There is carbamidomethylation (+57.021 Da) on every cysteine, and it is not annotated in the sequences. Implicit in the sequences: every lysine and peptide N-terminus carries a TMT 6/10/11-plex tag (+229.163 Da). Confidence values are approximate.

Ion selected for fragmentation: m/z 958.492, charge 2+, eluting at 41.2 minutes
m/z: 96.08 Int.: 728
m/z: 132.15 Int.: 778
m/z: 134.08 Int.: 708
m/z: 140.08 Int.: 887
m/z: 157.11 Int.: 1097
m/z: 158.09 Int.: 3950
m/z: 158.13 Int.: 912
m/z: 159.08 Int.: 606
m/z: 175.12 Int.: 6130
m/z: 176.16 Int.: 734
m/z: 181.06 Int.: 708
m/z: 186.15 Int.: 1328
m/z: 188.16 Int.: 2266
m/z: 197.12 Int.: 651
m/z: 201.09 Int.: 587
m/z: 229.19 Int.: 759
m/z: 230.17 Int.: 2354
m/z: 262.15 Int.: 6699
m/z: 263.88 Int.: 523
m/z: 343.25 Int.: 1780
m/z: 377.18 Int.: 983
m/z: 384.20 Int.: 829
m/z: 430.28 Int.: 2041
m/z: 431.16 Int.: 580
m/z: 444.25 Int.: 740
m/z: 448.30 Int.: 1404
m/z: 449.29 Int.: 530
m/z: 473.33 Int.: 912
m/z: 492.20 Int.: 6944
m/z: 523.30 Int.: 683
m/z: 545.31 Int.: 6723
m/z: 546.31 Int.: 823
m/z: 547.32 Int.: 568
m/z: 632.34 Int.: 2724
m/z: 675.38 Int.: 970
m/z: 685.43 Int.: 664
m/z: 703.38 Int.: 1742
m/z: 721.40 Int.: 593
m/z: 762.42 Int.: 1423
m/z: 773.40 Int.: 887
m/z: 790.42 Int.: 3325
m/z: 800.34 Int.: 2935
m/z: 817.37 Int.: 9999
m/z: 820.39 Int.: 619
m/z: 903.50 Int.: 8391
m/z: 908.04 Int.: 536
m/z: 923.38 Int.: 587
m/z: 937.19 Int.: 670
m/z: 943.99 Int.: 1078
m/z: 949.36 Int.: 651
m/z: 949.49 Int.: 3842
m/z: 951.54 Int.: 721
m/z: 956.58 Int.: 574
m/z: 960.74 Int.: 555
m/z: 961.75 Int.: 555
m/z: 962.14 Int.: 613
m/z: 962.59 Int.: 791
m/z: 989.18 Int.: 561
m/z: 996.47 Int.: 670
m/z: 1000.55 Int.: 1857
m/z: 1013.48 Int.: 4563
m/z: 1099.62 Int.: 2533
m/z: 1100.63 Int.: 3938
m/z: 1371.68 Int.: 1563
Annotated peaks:
175.12,y1 +R
262.15,y2 +S
377.18,y3 +D
492.20,y4 +D
817.37,y7 +PLD
1013.48,y9 +PV
1371.68,y13
343.25,b1 +L
430.28,b2 +S
545.31,b3 +D
632.34,b4 +S
703.38,b5 +A
790.42,b6 +S
903.50,b7 +L
1000.55,b8 +P
1099.62,b9 +V
157.11,y1-H2O
158.09,y1-NH3
800.34,y7-NH3
996.47,y9-NH3
762.42,a6
949.49,prec-H2O++
159.08,internal-SA
230.17,intact tag
Proposed sequence: LSDSASLPVPLDDDSR
How sure: 99%
Lower-ranked matches: none found
Modifications: only the fixed ones
Calculated mass: 1914.9737 Da
Intensity explained: 71%
Precursor neutral mass: 1914.969 Da
Order not shown by the fragments: P10-D12

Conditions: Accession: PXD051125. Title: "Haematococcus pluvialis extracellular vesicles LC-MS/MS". Enzymatic digestion was performed using trypsin.